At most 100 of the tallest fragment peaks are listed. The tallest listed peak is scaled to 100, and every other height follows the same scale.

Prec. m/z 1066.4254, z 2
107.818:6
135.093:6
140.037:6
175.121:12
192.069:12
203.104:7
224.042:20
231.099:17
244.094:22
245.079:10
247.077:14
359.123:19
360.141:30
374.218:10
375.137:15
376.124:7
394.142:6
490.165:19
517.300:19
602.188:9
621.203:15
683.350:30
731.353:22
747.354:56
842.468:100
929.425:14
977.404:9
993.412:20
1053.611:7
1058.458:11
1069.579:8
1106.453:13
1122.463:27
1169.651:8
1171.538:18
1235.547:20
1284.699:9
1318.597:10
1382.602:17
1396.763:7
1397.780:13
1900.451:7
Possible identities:
  MDENMEFLEMDPEM(+15.99)AQR	0.90
  MDENMEFLEM(+15.99)DPEMAQR	0.05
PTMs: oxidation on M14
Chemical formula: C86H134N22O33S4
Theoretical neutral mass: 2130.8366 Da
Precursor mass error: -0.2 ppm
Explained intensity: 42%
Protein match: Vegetative protein 296 (sufC, P80866)
Taxon: Bacillus subtilis
Measured neutral mass: 2130.836 Da
Peak annotations under the best match:
ion	m/z
y_1	175.121
b_2	247.077
internal DEN	359.123
y_3	374.218
internal ENM	375.137
b_3	376.124
b_4	490.165
b_5	621.203
y_6-CH4SO	683.350
y_6	747.354
y_8-CH4SO	929.425
y_8	993.412
y_9	1122.463
y_10	1235.547
y_11	1382.602

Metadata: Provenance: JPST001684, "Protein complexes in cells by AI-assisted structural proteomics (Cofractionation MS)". The sample was prepared from Bacillus subtilis subsp. subtilis str. 168. The study maps protein–protein interactions in Bacillus subtilis by combining in-cell crosslinking MS, co-fractionation MS and AlphaFold-Multimer structure prediction. In this co-fractionation dataset, lysates of cells crosslinked in vivo with DSSO and of untreated cells (three replicates each) were separated by size exclusion chromatography and fractions analysed by label-free LC-MS/MS to compare co-elution profiles. Experimental condition: strain: 168. Digestion was done with trypsin. The spectra were recorded on Q Exactive.